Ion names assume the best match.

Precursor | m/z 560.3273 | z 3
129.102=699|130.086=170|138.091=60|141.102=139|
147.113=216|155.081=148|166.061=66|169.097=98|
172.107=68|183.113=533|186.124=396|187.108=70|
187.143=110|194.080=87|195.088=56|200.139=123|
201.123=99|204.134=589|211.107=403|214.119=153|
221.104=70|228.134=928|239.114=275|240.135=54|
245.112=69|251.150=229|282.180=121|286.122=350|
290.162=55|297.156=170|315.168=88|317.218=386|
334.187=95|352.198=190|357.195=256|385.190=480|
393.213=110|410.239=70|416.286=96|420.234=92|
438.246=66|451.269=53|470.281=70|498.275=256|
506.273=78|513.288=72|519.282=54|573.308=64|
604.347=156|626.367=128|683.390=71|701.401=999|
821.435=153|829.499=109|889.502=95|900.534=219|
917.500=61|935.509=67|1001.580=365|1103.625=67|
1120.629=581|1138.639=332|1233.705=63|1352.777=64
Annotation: y1-18 at 129.102 | y1-17 at 130.086 | y1 at 147.113 | internal PG at 155.081 | internal VT-18 at 183.113 | y2-18 at 186.124 | y2-17 at 187.108 | a2 at 200.139 | internal VT at 201.123 | y2 at 204.134 | b2-17 at 211.107 | internal NV at 214.119 | internal HT-18 at 221.104 | b2 at 228.134 | internal HT at 239.114 | internal IH at 251.150 | internal PGM at 286.122 | internal NVT-18 at 297.156 | internal NVT at 315.168 | y3 at 317.218 | internal TIH-18 at 334.187 | internal TIH at 352.198 | internal PGMV at 385.190 | b4-18 at 410.239 | y4 at 416.286 | internal HTAK at 438.246 | internal VTIH at 451.269 | internal PGMVI at 498.275 | y6 at 604.347 | y12^2 at 626.367 | y7 at 701.401 | y8 at 829.499 | y9 at 900.534 | y10 at 1001.580 | y11-18 at 1120.629 | y11 at 1138.639 | y12-18 at 1233.705 | y13 at 1352.777
Peptide: LNVTIHTAKPGMVIGK [almost certain, 99%]
Modifications: none | Formula: C75H131N21O20S | Calculated monoisotopic mass: 1677.9600 Da | Error: +0.0 ppm | Explained intensity: 82% | Cleavages seen: 13 of 15 | Protein: Small ribosomal subunit protein uS3 (rpsC, A0A0B6AS60) | Neutral mass: 1677.960 Da | Residues whose order the peaks leave open: L1-N2, G11-M12

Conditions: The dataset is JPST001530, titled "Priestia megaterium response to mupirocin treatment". Species sampled: Priestia megaterium NBRC 15308 = ATCC 14581. Recorded for this sample: strain: NBRC 15308 (ATCC 14581). Digest: trypsin. Instrument of acquisition: Q Exactive.